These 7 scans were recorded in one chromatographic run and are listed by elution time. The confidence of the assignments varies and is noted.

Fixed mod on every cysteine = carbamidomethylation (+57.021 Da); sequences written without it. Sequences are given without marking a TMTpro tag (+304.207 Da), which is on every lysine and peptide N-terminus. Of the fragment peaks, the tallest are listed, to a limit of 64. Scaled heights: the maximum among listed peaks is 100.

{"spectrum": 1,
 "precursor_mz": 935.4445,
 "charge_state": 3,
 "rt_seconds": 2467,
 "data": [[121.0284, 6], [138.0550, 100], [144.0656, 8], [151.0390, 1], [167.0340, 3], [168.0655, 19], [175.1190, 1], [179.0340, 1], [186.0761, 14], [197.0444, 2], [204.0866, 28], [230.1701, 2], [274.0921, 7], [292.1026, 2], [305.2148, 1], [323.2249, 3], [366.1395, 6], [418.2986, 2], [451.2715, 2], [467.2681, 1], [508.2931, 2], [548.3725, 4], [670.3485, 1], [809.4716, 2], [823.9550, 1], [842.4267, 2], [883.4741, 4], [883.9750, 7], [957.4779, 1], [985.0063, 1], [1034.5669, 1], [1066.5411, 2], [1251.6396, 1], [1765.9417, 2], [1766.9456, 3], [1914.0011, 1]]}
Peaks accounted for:
- y1, 175.1190
- b1, 418.2986
- b4, 809.4716
- oxonium HexNAc fragment, 138.0550
- oxonium HexNAc fragment, 144.0656
- oxonium HexNAc-2H2O, 168.0655
- oxonium HexNAc-H2O, 186.0761
- oxonium HexNAc, 204.0866
- oxonium HexHexNAc, 366.1395
- Y1(2+), 883.4741
- Y2(2+), 985.0063
- Y1, 1765.9417
- cleaved tag, 305.2148
- Y1(2+) M+1, 883.9750
- Y1 M+1, 1766.9456
Possible identities:
- LYLDHNNLTR with an N-glycan of about 1241 Da, composition not settled	fairly confident, 90%
Neutral mass: 2803.312 Da

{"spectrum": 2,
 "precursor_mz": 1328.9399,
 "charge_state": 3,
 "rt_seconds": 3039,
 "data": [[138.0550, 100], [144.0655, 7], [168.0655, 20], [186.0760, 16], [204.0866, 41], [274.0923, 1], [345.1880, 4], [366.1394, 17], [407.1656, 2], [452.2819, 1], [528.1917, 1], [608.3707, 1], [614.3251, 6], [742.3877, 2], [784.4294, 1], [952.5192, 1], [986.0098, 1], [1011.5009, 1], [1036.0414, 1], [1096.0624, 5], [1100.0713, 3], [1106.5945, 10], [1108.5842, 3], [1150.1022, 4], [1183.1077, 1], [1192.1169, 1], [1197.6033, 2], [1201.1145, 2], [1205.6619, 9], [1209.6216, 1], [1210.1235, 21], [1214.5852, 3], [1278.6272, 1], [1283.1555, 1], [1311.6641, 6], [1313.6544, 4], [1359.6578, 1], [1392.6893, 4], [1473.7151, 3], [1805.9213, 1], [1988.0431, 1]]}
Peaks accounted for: nothing assigned
Possible identities: unassigned
Neutral mass: 3983.798 Da

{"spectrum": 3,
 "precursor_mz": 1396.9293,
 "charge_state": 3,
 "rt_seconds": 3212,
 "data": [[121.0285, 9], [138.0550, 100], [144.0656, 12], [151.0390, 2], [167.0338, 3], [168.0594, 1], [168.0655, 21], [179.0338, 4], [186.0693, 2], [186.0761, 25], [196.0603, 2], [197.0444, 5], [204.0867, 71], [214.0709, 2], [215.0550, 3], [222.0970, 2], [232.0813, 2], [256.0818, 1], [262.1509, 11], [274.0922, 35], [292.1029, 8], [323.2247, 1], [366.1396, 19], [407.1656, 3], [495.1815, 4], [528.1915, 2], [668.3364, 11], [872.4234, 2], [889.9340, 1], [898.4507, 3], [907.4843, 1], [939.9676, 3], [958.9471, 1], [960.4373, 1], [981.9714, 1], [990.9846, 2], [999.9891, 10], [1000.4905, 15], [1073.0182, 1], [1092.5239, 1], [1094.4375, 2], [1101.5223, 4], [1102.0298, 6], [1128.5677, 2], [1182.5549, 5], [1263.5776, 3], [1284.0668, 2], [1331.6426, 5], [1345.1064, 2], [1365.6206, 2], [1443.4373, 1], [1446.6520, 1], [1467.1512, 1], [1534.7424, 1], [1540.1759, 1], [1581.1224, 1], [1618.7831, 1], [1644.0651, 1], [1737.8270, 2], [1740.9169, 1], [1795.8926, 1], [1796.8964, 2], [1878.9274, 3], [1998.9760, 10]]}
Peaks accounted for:
- y2, 262.1509
- y6, 668.3364
- y8, 872.4234
- y10, 1101.5223
- b7, 1128.5677
- b11, 1534.7424
- oxonium HexNAc fragment, 138.0550
- oxonium HexNAc fragment, 144.0656
- oxonium HexNAc-2H2O, 168.0655
- oxonium HexNAc-H2O, 186.0761
- oxonium HexNAc, 204.0867
- oxonium NeuAc-H2O, 274.0922
- oxonium NeuAc, 292.1029
- oxonium HexHexNAc, 366.1396
- oxonium Hex2HexNAc, 528.1915
- Y0(2+), 898.4507
- Y1(2+), 999.9891
- Y1+Fuc(2+), 1073.0182
- Y3(2+), 1182.5549
- Y4(2+), 1263.5776
- Y0, 1795.8926
- Y1, 1998.9760
- Y1(2+) M+1, 1000.4905
- Y0 M+1, 1796.8964
Possible identities:
- FEN(+2391.86)QTGFPPPDSR with an M+1 precursor	fairly confident, 90%
Mods: an N-glycan of composition HexNAc5Hex4Fuc1NeuAc2 on N3 | Monoisotopic mass: 4186.7431 Da | Bonds covered: 4 of 12 | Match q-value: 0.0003 | Source protein: Versican core protein (VCAN, P13611) | Neutral mass: 4187.766 Da (M+1 peak)

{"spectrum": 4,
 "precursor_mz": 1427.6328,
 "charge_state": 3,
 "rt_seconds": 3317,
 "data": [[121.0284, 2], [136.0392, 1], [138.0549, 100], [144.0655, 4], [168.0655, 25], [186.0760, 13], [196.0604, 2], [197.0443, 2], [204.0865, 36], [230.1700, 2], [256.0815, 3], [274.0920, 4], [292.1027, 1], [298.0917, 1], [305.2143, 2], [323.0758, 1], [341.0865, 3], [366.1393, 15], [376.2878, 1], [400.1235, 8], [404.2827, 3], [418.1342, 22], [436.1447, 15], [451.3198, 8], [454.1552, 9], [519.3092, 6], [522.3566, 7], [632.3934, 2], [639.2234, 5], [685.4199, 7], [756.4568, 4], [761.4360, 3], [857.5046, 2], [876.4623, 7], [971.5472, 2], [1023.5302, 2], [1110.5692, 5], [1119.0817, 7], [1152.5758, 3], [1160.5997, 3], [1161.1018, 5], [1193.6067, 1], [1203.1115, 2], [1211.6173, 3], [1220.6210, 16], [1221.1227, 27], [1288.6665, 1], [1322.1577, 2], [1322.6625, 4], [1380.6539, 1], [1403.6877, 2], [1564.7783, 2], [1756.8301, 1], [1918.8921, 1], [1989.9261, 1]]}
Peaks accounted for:
- y1, 451.3198
- y2, 522.3566
- y3, 685.4199
- y4, 756.4568
- y5, 857.5046
- y6, 971.5472
- b1, 404.2827
- b2, 519.3092
- b3, 632.3934
- b4, 761.4360
- b5, 876.4623
- b6, 1023.5302
- b7, 1152.5758
- b9, 1380.6539
- a1, 376.2878
- oxonium HexNAc fragment, 138.0549
- oxonium HexNAc fragment, 144.0655
- oxonium HexNAc-2H2O, 168.0655
- oxonium HexNAc-H2O, 186.0760
- oxonium HexNAc, 204.0865
- oxonium NeuAc-H2O, 274.0920
- oxonium NeuAc, 292.1027
- oxonium HexHexNAc, 366.1393
- Y0(2+), 1119.0817
- Y1(2+), 1220.6210
- Y2(2+), 1322.1577
- cleaved tag, 305.2143
- Y1(2+) M+1, 1221.1227
- Y2(2+) M+1, 1322.6625
Possible identities:
- VDLEDFEN(+2042.72)NTAYAK with an M+1 precursor	fairly confident, 90%
Mods: an N-glycan of composition HexNAc4Hex4NeuAc2 on N8 | Monoisotopic mass: 4278.8705 Da | Bonds covered: 13 of 13 | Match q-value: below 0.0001 | Source protein: Microfibril-associated glycoprotein 4 (MFAP4, P55083) | Neutral mass: 4279.877 Da (M+1 peak)

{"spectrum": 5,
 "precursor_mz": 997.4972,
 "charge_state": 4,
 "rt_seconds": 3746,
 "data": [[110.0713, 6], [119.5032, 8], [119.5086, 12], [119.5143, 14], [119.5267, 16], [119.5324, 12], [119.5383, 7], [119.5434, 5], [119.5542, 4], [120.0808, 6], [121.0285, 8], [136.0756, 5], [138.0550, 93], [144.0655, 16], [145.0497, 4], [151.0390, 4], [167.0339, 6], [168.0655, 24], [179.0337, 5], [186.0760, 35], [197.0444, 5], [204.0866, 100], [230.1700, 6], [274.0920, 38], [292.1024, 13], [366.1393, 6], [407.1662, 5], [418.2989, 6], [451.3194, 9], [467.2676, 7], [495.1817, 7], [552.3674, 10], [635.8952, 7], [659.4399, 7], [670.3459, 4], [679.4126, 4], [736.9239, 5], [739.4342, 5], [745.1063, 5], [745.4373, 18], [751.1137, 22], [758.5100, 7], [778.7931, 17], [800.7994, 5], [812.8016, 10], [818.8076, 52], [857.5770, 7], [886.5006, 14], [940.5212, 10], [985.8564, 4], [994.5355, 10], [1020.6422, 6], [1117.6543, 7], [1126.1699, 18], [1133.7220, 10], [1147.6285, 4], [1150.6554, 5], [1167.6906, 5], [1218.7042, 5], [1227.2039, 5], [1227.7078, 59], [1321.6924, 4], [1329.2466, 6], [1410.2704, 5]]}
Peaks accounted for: nothing assigned
Possible identities: no reliable match
Neutral mass: 3985.960 Da

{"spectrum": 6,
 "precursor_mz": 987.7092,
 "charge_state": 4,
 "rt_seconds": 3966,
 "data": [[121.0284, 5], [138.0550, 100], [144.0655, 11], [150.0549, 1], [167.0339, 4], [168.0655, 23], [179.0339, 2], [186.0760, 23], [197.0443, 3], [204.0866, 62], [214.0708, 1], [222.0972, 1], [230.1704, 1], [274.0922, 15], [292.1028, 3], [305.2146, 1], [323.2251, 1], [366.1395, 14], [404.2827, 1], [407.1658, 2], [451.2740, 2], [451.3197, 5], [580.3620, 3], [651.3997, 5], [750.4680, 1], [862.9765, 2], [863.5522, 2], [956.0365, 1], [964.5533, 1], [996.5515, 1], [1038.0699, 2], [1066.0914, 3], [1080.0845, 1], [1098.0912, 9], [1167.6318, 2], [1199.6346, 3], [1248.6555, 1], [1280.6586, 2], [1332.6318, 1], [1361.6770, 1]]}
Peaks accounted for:
- y1, 451.3197
- y2, 580.3620
- y3, 651.3997
- y4, 750.4680
- y5, 863.5522
- oxonium HexNAc fragment, 138.0550
- oxonium HexNAc fragment, 144.0655
- oxonium HexNAc-2H2O, 168.0655
- oxonium HexNAc-H2O, 186.0760
- oxonium HexNAc, 204.0866
- oxonium NeuAc-H2O, 274.0922
- oxonium NeuAc, 292.1028
- oxonium HexHexNAc, 366.1395
- Y0(2+), 996.5515
- Y1(2+), 1098.0912
- Y2(2+), 1199.6346
- Y3(2+), 1280.6586
- Y4(2+), 1361.6770
- cleaved tag, 305.2146
Possible identities:
- N(+1954.70)M(+15.99)TLFSDLVAEK with an M+1 precursor	fairly confident, 90%
Mods: an N-glycan of composition HexNAc5Hex4NeuAc1 on N1 and oxidation on M2 | Monoisotopic mass: 3945.7930 Da | Bonds covered: 5 of 11 | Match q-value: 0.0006 | Source protein: Collagen alpha-2(VI) chain (COL6A2, P12110) | Neutral mass: 3946.808 Da (M+1 peak)

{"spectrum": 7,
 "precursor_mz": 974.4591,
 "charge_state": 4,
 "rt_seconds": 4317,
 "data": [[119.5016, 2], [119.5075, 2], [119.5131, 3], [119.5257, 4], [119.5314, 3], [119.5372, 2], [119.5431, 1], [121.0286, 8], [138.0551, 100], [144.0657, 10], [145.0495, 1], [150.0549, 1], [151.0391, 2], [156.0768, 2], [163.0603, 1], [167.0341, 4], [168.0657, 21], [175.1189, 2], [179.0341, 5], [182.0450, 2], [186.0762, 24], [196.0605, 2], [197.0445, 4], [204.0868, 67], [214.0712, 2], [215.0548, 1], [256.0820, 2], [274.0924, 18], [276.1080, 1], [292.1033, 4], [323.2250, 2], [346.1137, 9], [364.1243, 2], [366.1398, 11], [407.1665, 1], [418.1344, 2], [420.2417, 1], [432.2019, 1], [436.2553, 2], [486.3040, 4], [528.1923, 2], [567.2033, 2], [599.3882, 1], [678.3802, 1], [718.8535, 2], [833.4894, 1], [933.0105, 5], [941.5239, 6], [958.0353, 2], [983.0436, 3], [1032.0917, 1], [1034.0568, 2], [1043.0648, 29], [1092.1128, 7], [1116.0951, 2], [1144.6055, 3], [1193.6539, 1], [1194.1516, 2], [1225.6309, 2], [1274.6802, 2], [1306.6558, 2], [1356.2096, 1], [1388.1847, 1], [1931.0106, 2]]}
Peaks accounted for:
- y1, 175.1189
- y4, 486.3040
- y5, 599.3882
- y7, 833.4894
- b1, 436.2553
- b3, 678.3802
- oxonium HexNAc fragment, 138.0551
- oxonium HexNAc fragment, 144.0657
- oxonium HexNAc-2H2O, 168.0657
- oxonium HexNAc-H2O, 186.0762
- oxonium HexNAc, 204.0868
- oxonium HexHexNAc, 366.1398
- oxonium Hex2HexNAc, 528.1923
- Y0(2+), 941.5239
- Y1(2+), 1043.0648
- Y1+Fuc(2+), 1116.0951
- Y2(2+), 1144.6055
- Y3(2+), 1225.6309
- Y4(2+), 1306.6558
Possible identities:
- MIENGSLSFLPTLR, glycosylated (about 2013 Da of glycan, composition uncertain)	fairly confident, 90%
Neutral mass: 3893.807 Da

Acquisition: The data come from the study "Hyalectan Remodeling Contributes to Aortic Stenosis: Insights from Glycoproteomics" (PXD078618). Source organism: Homo sapiens. Experimental condition: material: aortic valve leaflet; extract: guanidine HCl extract, glycopeptide enriched (HILIC-Z); multiplexed groups: control valve, noncalcified and calcified regions of diseased valve, pooled reference. Cleavage enzyme: trypsin. Run on Orbitrap Ascend, fragmented with HCD.